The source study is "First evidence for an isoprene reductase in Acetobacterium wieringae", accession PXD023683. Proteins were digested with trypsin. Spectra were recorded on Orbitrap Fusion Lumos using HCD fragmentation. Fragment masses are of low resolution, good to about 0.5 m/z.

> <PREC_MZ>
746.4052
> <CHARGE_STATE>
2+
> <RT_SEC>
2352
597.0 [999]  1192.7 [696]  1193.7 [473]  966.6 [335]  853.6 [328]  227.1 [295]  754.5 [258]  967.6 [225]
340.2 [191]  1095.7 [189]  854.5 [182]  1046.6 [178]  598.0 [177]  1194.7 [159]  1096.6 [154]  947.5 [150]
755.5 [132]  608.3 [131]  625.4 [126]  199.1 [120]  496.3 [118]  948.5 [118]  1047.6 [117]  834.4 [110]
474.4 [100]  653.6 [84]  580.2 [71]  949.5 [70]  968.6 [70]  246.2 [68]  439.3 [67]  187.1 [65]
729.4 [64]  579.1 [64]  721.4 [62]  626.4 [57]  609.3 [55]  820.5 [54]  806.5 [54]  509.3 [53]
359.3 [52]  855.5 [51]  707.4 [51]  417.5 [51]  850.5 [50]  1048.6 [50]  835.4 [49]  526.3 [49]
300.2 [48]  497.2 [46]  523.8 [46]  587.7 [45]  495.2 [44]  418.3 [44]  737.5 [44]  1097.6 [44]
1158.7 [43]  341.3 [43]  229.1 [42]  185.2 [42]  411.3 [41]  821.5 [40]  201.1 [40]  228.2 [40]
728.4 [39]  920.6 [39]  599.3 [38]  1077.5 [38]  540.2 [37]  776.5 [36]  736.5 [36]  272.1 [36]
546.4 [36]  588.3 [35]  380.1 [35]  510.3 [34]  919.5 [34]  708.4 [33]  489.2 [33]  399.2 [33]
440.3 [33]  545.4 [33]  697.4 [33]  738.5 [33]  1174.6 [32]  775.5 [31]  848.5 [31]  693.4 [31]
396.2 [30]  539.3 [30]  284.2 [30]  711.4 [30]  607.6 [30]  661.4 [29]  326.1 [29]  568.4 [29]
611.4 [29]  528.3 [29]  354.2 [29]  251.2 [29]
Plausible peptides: {"ADIPELVEEHLVK": "confident, 99%"}
Monoisotopic mass: 1490.7981 Da
Order not shown by the fragments: A1-D2, V12-K13
Fragment assignments:
b2	187.1
y2	246.2
a3	272.1
b3	300.2
y3	359.3
y4	496.3
y4 M+1	497.2
b5	526.3
y10++	597.0
y5-NH3	608.3
y5-NH3 M+1	609.3
a6	611.4
y5	625.4
y5 M+1	626.4
y11++	653.6
y6-H2O	736.5
y6	754.5
y6 M+1	755.5
y7	853.6
y7 M+1	854.5
y8	966.6
y8 M+1	967.6
y9	1095.7
y9 M+1	1096.6
y10	1192.7
y10 M+1	1193.7